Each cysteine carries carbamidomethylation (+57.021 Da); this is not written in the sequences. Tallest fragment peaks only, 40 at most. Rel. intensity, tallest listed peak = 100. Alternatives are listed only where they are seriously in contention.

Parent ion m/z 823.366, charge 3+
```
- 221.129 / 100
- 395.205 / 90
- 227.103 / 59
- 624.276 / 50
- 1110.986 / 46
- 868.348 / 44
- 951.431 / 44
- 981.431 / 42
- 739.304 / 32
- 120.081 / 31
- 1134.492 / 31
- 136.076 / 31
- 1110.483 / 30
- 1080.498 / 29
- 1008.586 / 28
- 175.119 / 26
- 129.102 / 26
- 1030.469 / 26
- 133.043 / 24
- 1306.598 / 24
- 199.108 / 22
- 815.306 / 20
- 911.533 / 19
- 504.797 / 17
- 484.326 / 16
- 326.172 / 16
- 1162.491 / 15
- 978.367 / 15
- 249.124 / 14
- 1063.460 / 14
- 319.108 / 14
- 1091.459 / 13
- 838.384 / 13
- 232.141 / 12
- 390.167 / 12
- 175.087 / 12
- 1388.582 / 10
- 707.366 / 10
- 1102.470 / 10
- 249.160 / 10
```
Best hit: TFCGTPEYLAPEVLEDNDYGR plus a sodium ion in place of a proton (+21.982 Da), site not determined
Match probability: 90%
Runners-up: none in contention
Observed mass: 2467.076 Da
Identified fragments:
- y1, 175.119
- y2, 232.141
- y3, 395.205
- y5, 624.276
- y6, 739.304
- y7, 868.348
- y8, 981.431
- y9, 1080.498
- y11, 1306.598
- y16++, 951.431
- y18++, 1030.469
- y19++, 1110.483
- b2, 249.124
- b7, 815.306
- b8, 978.367
- b9, 1091.459
- b10, 1162.491
- b12, 1388.582
- a2, 221.129
- a9, 1063.460
- a10, 1134.492
- internal-TP, 199.108
- internal-PE, 227.103
- internal-CGT, 319.108
- internal-PEV, 326.172
- imm. F, 120.081
- imm. C(cam), 133.043
- imm. Y, 136.076
- y19++ 13C, 1110.986

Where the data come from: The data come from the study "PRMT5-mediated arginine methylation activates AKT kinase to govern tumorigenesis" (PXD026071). Source organism: Homo sapiens. Experimental condition: strain: HEK293T; material: cells; genotype: HA-AKT1 overexpression; time: 48 h post transfection; extract: HA immunoprecipitation, AKT1 gel band. Peptides were generated by digestion with trypsin. The instrument was Orbitrap Fusion Lumos, and the fragmentation method was HCD.